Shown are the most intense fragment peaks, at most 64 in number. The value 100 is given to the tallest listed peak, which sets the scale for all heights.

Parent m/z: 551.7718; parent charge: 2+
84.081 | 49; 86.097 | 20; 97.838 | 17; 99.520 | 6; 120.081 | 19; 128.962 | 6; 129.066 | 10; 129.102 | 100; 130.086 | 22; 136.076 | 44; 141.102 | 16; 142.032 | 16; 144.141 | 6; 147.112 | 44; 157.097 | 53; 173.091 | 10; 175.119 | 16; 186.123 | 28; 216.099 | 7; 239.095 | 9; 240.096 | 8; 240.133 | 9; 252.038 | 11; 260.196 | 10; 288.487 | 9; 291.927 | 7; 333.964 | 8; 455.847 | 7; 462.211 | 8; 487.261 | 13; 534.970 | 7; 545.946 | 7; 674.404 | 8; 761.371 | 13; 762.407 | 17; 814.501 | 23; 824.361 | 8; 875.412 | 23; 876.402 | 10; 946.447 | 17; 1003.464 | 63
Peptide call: VGANENT[Formyl]EIK (highly likely, 85%)
Molecular formula: C45H75N13O19
Mass error: -1.1 ppm
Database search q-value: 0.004
Measured neutral mass: 1101.529 Da
Explained peaks:
immonium K-NH3: 84.081
immonium L/I: 86.097
int. GA: 129.066
a2: 129.102
y1-NH3: 130.086
y1: 147.112
b2: 157.097
y2: 260.196
y6: 761.371
y7: 875.412
y8: 946.447
y9: 1003.464

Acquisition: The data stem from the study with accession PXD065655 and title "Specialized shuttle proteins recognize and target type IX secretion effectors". Origin (species): Flavobacterium johnsoniae. Recorded for this sample: strain: CJ1827 (streptomycin-resistant derivative of ATCC 17061); material: cell lysate; medium: Casitone Yeast Extract (CYE); extract: anti-GFP co-immunoprecipitation after DSSO cross-linking. Digestion protease: trypsin. Acquisition was done on Q Exactive Plus. Charge deconvolution was applied to those fragments whose charge was readable.